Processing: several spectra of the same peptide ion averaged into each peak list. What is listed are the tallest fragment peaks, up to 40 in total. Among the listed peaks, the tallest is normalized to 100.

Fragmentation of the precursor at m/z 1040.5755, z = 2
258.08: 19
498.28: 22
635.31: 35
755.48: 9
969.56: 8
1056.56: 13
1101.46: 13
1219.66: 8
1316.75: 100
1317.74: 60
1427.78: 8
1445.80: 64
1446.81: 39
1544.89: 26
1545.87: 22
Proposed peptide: EIVGHVEPYSITGSLPLIR
Probability correct: 90%
Calculated mass: 2079.1364 Da
Explained intensity: 93%
Stretches of unproven order: E1-H5, I11-T12, G13-L15, P16-R19
Ion assignments:
* 498.28 = y4
* 755.48 = y7 +GSL
* 969.56 = y9 +IT
* 1056.56 = y10 +S
* 1219.66 = y11 +Y
* 1316.75 = y12 +P
* 1445.80 = y13 +E
* 1544.89 = y14 +V
* 635.31 = b6
* 1427.78 = y13-H2O
* 1317.74 = y12 isotope
* 1446.81 = y13 isotope
* 1545.87 = y14 isotope

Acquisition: Species of origin: Zea mays. Fragmentation type: HCD. MS2 resolution: low (0.5 m/z tolerance).